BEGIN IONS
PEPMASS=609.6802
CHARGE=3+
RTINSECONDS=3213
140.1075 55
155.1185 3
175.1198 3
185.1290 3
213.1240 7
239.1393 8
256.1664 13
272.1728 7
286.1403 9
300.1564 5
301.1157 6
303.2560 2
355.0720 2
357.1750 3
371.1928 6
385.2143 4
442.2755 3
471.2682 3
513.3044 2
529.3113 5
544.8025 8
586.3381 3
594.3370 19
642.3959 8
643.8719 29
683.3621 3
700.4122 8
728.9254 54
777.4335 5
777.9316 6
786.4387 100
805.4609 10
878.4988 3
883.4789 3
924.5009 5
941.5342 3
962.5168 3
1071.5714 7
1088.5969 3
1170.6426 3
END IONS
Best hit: AK(prop)DGLVVFGK(prop)NSARPR
Conf.: probable
Could also be: none found
Calculated mass: 1826.0163 Da
Mass error: +1.4 ppm
Intensity explained: 73%
Cleavages seen: 11 of 15
Neutral mass: 1826.019 Da
Order not fixed by the main ion series: G9-N11, S12-R14
Annotation: 175.1198 = y1, 239.1393 = b2-NH3, 256.1664 = b2, 272.1728 = y2, 286.1403 = internal-DGL, 300.1564 = internal-K(prop)D, 357.1750 = internal-K(prop)DG, 371.1928 = b3, 471.2682 = y8^2, 544.8025 = y9^2, 586.3381 = y5, 594.3370 = y10^2, 643.8719 = y11^2, 683.3621 = y6-NH3, 700.4122 = y12^2, 728.9254 = y13^2, 777.4335 = y14-H2O^2, 777.9316 = y14-NH3^2, 786.4387 = y14^2, 878.4988 = y15^2, 924.5009 = y8-NH3, 941.5342 = y8, 1071.5714 = y9-NH3, 1088.5969 = y9, 1170.6426 = y10-NH3

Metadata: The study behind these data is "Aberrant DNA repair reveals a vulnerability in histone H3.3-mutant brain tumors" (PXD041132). Source species: Homo sapiens. Sample conditions: strain: U2OS; material: cells (histone gel bands from total extract). Enzyme used for proteolysis: trypsin. The spectra come from Q Exactive HF, and fragmentation was by HCD.